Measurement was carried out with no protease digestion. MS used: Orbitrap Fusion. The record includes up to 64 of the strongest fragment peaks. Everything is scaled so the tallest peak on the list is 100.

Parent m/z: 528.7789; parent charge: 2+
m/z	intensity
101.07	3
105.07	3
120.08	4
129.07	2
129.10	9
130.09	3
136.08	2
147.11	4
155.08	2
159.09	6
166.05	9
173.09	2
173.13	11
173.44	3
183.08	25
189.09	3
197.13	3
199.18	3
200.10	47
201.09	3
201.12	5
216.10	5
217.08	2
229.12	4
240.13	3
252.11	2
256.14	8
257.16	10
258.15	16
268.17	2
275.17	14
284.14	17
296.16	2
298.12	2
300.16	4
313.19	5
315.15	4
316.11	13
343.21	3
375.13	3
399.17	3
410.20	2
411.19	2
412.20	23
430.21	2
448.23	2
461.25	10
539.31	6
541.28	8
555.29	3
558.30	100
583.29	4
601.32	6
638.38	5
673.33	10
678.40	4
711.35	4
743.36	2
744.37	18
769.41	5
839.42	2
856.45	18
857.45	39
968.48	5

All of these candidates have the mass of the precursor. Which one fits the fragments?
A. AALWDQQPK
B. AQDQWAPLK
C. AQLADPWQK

Choose C, AQLADPWQK. Matches (b and y ions) = 1 for A, 3 for B and 9 for C.

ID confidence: confident
What each peak is: 101.07 -> Q immonium; 129.10 -> y1-H2O; 130.09 -> y1-NH3; 147.11 -> y1; 159.09 -> W immonium; 183.08 -> b2-NH3; 200.10 -> b2; 256.14 -> PW-CO internal; 257.16 -> y2-H2O; 258.15 -> y2-NH3; 275.17 -> y2; 284.14 -> PW internal; 296.16 -> b3-NH3; 300.16 -> LAD internal; 313.19 -> b3; 315.15 -> WQ internal; 399.17 -> DPW internal; 412.20 -> PWQ internal; 461.25 -> y3; 541.28 -> y4-NH3; 558.30 -> y4; 673.33 -> y5; 744.37 -> y6; 857.45 -> y7; 968.48 -> y8-NH3